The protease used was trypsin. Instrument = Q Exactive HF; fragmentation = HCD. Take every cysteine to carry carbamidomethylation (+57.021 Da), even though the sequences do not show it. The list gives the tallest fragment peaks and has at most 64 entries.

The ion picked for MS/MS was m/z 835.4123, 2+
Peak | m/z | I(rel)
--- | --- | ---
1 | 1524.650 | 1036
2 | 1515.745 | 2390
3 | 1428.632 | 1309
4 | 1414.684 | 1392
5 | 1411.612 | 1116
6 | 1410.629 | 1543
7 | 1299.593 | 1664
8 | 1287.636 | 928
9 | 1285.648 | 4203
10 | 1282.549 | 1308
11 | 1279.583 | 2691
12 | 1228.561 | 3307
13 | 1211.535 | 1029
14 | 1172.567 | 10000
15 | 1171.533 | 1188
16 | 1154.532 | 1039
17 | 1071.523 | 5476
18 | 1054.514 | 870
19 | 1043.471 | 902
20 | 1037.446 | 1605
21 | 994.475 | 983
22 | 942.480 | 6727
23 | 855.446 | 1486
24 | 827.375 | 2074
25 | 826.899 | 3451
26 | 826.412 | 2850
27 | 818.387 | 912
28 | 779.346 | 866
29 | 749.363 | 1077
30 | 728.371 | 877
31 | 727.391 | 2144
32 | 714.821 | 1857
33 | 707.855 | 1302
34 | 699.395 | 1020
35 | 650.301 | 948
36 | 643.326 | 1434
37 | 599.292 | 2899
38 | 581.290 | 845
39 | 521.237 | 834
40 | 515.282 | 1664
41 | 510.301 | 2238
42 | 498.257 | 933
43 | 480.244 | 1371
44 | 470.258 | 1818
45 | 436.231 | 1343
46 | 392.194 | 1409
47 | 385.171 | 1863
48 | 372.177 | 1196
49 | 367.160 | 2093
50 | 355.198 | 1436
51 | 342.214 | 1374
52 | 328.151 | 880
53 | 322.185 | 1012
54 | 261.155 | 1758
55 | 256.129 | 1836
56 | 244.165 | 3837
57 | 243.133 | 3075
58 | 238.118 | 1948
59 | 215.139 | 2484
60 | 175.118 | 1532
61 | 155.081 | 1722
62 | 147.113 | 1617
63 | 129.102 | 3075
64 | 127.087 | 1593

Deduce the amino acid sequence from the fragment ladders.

Neutral precursor mass: 1668.810 Da, from m/z 835.4123 at charge 2+.

The y series is read from the C-terminus and starts from water plus a proton (19.018):
y1 175.118: +156.100 = R
y2 322.185: +147.067 = F
y3 436.231: +114.046 = N
y5 727.391: +291.160 = a gap that may be K + Y (this step gives no order)
y6 855.446: +128.055 = Q
y7 942.480: +87.034 = S
y9 1172.567: +230.087 = a gap that may be E + T (this step gives no order)
y10 1285.648: +113.081 = L/I
y11 1414.684: +129.036 = E
y12 1515.745: +101.061 = T
Taking the last y ion from MH+ leaves 154.07 = a gap that may be G + P (this step gives no order)

Beginning at a proton (1.007), read the b ions from the N-terminus:
b2 155.081: +154.074 = a gap that may be G + P (this step gives no order)
b3 256.129: +101.048 = T
b4 385.171: +129.042 = E
b5 498.257: +113.086 = L/I
b6 599.292: +101.035 = T
b(n) 1071.523: +472.231 = an unresolved gap

Between the cleavages of b 599.292 and y 942.480, by the precursor mass: 129.05 = E
Between the cleavages of b 1071.523 and y 727.391, by the precursor mass: 128.09 = K
Between the cleavages of b 1071.523 and y 436.231, by the precursor mass: 163.07 = Y

So far the sequence reads <154.074>TELTESQKYNFR, with masses in place of the unread parts. I and L are not distinguished.

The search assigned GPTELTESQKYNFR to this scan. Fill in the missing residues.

154.074: GP, 154.074 by calculation
The whole peptide comes to 1668.811 Da, against 1668.810 measured.

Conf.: confident
Ions assigned: 175.118 y1 +R, 322.185 y2 +F, 436.231 y3 +N, 727.391 y5 +KY, 855.446 y6 +Q, 942.480 y7 +S, 1172.567 y9 +TE, 1285.648 y10 +L, 643.326 y10^2, 1414.684 y11 +E, 707.855 y11^2, 1515.745 y12 +T, 155.081 b2 +GP, 256.129 b3 +T, 385.171 b4 +E, 498.257 b5 +L, 599.292 b6 +T, 1071.523 b10, 749.363 y12-18^2, 238.118 b3-18, 367.160 b4-18, 480.244 b5-18, 581.290 b6-18, 1054.514 b10-17, 127.087 a2, 470.258 a5, 826.412 precursor-18^2, 826.899 precursor-17^2, 215.139 int(LT), 243.133 int(EL), 328.151 int(PTE)